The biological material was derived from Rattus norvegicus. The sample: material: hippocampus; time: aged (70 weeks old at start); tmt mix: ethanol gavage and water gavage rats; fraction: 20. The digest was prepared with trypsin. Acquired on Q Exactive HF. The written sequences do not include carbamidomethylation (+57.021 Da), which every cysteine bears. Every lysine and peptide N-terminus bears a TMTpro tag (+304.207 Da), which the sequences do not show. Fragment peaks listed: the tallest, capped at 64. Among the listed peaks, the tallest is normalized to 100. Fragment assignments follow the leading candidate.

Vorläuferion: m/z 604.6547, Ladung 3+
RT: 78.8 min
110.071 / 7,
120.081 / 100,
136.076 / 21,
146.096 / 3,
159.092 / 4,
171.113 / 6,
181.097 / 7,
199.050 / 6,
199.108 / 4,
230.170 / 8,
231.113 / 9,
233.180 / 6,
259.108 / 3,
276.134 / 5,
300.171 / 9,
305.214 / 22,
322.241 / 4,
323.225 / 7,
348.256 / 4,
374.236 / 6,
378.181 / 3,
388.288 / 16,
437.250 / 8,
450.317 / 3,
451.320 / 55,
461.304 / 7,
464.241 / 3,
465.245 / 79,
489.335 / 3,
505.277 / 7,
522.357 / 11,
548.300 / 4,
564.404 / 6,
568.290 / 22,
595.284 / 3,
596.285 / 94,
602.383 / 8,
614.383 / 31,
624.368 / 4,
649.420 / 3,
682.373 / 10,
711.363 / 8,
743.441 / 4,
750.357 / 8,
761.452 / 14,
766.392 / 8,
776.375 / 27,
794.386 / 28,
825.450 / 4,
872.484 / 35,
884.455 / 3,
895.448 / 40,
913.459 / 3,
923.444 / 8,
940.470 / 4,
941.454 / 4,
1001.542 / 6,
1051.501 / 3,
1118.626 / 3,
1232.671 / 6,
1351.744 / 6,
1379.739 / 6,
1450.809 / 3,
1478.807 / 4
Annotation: nothing assigned
Ranked matches: no reliable match
Precursor neutral mass: 1810.942 Da